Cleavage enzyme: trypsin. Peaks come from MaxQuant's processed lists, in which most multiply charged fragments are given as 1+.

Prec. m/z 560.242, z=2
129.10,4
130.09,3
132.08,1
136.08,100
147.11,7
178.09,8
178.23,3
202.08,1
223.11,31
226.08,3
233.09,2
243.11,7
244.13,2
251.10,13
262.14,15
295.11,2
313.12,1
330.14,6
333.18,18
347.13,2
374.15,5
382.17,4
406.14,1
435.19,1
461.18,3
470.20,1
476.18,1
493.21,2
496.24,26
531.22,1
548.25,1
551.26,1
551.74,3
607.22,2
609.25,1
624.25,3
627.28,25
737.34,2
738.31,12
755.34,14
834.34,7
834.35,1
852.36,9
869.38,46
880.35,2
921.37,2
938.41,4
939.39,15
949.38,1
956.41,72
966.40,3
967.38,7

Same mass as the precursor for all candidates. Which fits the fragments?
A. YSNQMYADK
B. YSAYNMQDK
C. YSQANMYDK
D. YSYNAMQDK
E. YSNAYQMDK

A: YSNQMYADK.

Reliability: near certain
What each peak is:
- 129.10: y1-H2O
- 130.09: y1-NH3
- 136.08: imm Y
- 147.11: y1
- 202.08: internal SN
- 223.11: a2
- 233.09: b2-H2O
- 243.11: internal NQ
- 244.13: y2-H2O
- 251.10: b2
- 262.14: y2
- 295.11: internal MY
- 330.14: internal SNQ
- 333.18: y3
- 347.13: b3-H2O
- 374.15: internal NQM
- 435.19: y7++
- 461.18: internal SNQM
- 493.21: b4
- 496.24: y4
- 607.22: b5-NH3
- 624.25: b5
- 627.28: y5
- 738.31: y6-NH3
- 755.34: y6
- 852.36: y7-NH3
- 869.38: y7
- 938.41: y8-H2O
- 939.39: y8-NH3
- 956.41: y8